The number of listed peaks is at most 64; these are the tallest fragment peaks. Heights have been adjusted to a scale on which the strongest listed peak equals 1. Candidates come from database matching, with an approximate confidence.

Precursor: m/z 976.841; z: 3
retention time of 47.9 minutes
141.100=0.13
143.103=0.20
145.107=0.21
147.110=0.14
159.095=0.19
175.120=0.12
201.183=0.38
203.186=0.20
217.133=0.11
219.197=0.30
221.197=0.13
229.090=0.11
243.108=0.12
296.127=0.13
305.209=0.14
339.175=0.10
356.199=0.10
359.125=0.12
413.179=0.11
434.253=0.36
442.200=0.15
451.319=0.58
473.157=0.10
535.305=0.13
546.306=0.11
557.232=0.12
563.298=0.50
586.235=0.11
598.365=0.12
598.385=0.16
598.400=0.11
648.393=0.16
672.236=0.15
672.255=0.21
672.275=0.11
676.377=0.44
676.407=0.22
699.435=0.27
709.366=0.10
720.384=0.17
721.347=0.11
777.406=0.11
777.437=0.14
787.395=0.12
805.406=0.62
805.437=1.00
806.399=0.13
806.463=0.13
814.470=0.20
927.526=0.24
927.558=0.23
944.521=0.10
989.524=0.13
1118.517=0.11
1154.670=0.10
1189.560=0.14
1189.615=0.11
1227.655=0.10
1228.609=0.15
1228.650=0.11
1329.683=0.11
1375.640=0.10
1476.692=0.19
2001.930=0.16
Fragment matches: 451.319 y1 | 598.385 y2 | 699.435 y3 | 814.470 y4 | 927.558 y5 | 1154.670 y7 | 434.253 b1 | 563.298 b2 | 676.377 b3 | 805.437 b4 | 989.524 b6 | 1476.692 b10 | 2001.930 b15 | 1228.609 b8-H2O | 535.305 a2 | 648.393 a3
Sequence: [iTRAQ8plex]-EEIEPSEQDDVAQNLLDTFK[iTRAQ8plex] (very high)
Modified residues: an iTRAQ 8-plex tag on the N-terminus and an iTRAQ 8-plex tag on K20
Formula: C113[13C]14H202N30[15N]2O46
Calculated monoisotopic mass: 2927.4861 Da
Share of listed intensity explained: 40%
Cleavages seen: 12 of 19
Precursor neutral mass: 2927.501 Da
Order not fixed by the main ion series: P5-S6, E7-D10, V11-Q13, N14-L15

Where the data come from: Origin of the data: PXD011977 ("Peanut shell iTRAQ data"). The sample analysed here came from Arachis hypogaea. Experimental condition: run type: fraction series; material: shell; extract: high-pH reversed-phase peptide fraction; itraq channels: mixed treatment conditions. Enzyme: trypsin. Data acquired on TripleTOF 5600.